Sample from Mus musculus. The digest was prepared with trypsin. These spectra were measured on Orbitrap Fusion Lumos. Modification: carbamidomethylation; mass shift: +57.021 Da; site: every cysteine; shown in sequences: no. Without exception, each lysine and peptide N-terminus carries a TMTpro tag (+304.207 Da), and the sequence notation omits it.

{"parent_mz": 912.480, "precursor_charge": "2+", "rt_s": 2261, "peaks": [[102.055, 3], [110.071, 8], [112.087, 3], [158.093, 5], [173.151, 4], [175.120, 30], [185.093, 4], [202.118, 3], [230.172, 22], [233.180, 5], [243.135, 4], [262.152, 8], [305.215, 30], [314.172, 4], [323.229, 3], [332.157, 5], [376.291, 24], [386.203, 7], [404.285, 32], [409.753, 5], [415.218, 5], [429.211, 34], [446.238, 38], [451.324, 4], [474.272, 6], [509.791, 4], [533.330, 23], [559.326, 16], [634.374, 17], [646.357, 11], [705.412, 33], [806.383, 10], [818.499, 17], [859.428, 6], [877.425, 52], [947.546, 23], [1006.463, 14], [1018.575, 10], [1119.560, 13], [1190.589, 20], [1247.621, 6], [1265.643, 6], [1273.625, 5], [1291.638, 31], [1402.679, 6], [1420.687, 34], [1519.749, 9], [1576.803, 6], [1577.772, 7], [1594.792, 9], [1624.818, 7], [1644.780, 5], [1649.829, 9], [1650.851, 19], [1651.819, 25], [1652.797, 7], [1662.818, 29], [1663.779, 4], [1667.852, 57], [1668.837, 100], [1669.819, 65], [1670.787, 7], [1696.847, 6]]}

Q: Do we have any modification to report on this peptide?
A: Nope.

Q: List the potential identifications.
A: {"VETALEACSLPSSR": "99%"}

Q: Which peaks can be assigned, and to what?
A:
877.425: y8
446.238: y4
1420.687: y13
429.211: y4-NH3
705.412: b4
404.285: b1
1291.638: y12
175.120: y1
305.215: cleaved tag
376.291: a1
533.330: b2
947.546: b6
1190.589: y11
634.374: b3
818.499: b5
559.326: y5
1006.463: y9
1119.560: y10
646.357: y6
806.383: y7
1018.575: b7
1649.829: b13
262.152: y2
1247.621: b9-H2O
1402.679: y13-H2O
859.428: y8-H2O
1265.643: b9
415.218: ETAL internal
1273.625: y12-H2O
158.093: y1-NH3
332.157: y3-NH3
314.172: ALE internal
185.093: PS internal
243.135: LE internal
102.055: imm(E)
112.087: imm(R-NH3)

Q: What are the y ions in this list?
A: y1, y2, y4, y5, y6, y7, y8, y9, y10, y11, y12 and y13.

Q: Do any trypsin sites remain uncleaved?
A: No.

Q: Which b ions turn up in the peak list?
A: b1, b2, b3, b4, b5, b6, b7, b9 and b13.